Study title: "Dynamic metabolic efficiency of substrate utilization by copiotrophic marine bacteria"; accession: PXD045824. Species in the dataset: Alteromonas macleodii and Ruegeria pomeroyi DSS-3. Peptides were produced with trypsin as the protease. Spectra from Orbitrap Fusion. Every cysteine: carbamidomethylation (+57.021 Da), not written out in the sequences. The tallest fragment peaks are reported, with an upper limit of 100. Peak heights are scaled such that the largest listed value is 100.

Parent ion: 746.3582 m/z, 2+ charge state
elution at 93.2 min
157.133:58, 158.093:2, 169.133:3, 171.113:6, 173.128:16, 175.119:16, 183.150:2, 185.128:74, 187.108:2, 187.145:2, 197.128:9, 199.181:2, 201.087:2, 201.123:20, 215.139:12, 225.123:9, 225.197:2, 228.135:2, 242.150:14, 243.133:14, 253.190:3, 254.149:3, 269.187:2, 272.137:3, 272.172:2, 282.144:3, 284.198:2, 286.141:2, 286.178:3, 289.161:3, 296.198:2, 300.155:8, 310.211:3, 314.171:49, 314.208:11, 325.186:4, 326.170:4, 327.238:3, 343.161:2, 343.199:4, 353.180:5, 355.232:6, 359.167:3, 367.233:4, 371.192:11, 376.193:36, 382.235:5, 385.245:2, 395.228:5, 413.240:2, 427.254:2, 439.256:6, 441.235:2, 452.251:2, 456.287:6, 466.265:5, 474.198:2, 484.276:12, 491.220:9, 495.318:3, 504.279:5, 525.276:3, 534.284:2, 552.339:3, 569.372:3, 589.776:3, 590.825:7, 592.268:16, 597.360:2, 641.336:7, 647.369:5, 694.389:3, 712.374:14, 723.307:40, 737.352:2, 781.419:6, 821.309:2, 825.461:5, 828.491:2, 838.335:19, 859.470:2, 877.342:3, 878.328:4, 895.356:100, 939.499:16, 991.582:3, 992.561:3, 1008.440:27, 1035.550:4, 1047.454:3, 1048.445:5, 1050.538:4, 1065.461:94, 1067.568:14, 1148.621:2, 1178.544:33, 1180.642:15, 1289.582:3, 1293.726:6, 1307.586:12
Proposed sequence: ALELGLGDMTDSNR
Match probability: 99%
Next best: none close
PTMs: none | Elemental formula: C60H102N18O24S | Precursor error: -1.1 ppm | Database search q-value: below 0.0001 | Measured neutral mass: 1490.702 Da | Order taken from the database: A1-L2
Explained peaks:
  157.133 a2
  158.093 y1-NH3
  171.113 int LG
  175.119 y1
  185.128 b2
  215.139 int LE-CO
  225.123 int LE-H2O
  228.135 int GLG
  243.133 int LE
  272.137 y2-NH3
  282.144 int ELG-H2O
  284.198 int LGL
  286.141 int LGD
  286.178 a3
  289.161 y2
  300.155 int ELG
  314.171 b3
  343.161 int GLGD
  359.167 y3-NH3
  376.193 y3
  413.240 int LELG
  427.254 b4
  466.265 b5-H2O
  474.198 y4-NH3
  484.276 b5
  491.220 y4
  589.776 y11++
  592.268 y5
  597.360 b6
  723.307 y6
  737.352 parent-H2O++
  821.309 y7-NH3
  838.335 y7
  877.342 y8-H2O
  878.328 y8-NH3
  895.356 y8
  1008.440 y9
  1047.454 y10-H2O
  1048.445 y10-NH3
  1065.461 y10
  1178.544 y11
  1289.582 y12-H2O
  1307.586 y12